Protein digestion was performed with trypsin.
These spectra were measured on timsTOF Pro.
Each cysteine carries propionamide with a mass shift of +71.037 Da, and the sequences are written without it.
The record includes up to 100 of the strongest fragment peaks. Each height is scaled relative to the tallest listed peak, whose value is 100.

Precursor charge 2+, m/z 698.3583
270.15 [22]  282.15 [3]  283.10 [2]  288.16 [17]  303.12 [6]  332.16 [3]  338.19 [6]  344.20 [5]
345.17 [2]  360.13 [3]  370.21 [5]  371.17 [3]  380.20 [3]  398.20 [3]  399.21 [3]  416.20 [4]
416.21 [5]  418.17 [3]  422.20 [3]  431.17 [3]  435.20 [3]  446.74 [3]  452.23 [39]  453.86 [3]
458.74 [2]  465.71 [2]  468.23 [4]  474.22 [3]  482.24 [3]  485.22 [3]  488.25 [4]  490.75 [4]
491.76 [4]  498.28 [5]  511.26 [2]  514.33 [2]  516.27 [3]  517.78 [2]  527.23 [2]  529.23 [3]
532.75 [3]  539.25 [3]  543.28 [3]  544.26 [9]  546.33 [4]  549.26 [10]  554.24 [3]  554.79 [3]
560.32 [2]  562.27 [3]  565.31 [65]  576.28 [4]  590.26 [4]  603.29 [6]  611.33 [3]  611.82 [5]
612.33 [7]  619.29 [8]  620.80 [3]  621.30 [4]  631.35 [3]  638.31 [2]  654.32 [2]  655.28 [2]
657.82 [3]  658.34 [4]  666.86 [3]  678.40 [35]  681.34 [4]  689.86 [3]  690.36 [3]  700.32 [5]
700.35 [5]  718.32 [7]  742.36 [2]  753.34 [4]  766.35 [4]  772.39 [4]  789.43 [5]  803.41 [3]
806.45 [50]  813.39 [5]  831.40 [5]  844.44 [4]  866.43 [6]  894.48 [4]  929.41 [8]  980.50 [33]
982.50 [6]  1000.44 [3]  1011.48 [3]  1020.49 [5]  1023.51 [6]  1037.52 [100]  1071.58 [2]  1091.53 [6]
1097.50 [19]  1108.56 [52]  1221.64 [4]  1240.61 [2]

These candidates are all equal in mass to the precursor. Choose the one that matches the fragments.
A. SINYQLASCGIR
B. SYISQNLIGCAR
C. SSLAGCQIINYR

SSLAGCQIINYR, labeled C.

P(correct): 0.99
Marked peaks:
270.15,b3-H2O
288.16,b3
338.19,y2
360.13,internal GCQ
398.20,b5-H2O
416.20,internal CQI
416.21,b5
431.17,internal AGCQ
435.20,y3-NH3
452.23,y3
482.24,y7-NH3 2+
490.75,y7 2+
554.79,y9 2+
562.27,a6
565.31,y4
590.26,b6
611.33,y10 2+
678.40,y5
718.32,b7
789.43,y6-NH3
803.41,a8
806.45,y6
813.39,b8-H2O
831.40,b8
980.50,y7
1020.49,y8-NH3
1037.52,y8
1091.53,y9-NH3
1108.56,y9
1221.64,y10